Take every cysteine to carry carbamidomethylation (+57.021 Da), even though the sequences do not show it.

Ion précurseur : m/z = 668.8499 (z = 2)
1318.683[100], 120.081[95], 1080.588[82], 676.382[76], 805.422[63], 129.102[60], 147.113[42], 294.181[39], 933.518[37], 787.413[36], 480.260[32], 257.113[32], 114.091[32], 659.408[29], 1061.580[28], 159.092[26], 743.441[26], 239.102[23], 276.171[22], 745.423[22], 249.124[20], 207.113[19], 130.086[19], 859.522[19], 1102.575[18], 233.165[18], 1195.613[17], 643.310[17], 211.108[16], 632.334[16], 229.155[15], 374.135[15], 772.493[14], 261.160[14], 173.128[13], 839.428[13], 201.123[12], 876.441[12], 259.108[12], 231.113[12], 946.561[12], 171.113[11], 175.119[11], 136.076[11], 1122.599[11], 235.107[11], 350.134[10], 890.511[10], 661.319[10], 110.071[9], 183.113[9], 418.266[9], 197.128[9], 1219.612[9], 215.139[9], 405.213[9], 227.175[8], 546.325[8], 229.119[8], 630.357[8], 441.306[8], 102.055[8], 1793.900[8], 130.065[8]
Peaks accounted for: y1 +K at 147.113, y2 +F at 294.181, y3 +W at 480.260, y5 +PV at 676.382, y6 +E at 805.422, y7 +K at 933.518, y8 +F at 1080.588, y9 +D at 1195.613, b2 +(ac)-VD at 257.113, b5 +FKE at 661.319, y1-H2O at 129.102, y1-NH3 at 130.086, y2-H2O at 276.171, y6-H2O at 787.413, b2-H2O at 239.102, b5-H2O at 643.310, b7-H2O at 839.428, a1 at 114.091, a2 at 229.119, int PV at 197.128, int FKE at 405.213, E immonium at 102.055, F immonium at 120.081, W immonium at 159.092
Suggested sequence: (ac)-VDFKEPVWFK (fairly confident)
Mods: acetylation on the N-terminus | Calculated mass: 1335.6863 Da | Precursor error: -0.8 ppm | Explained intensity: 56% | Backbone bonds with an ion: 8 of 9 | Neutral mass: 1335.685 Da | Residues the ladder does not order: P6-V7

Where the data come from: Source organism: Nicotiana benthamiana. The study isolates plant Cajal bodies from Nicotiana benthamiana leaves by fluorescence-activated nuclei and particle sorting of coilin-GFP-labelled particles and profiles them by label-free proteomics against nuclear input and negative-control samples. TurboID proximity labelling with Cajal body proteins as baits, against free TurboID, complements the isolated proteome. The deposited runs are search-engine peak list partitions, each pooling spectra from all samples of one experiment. Cleavage enzyme: trypsin. Fragment peaks have been charge-reduced to 1+ wherever their charge could be determined.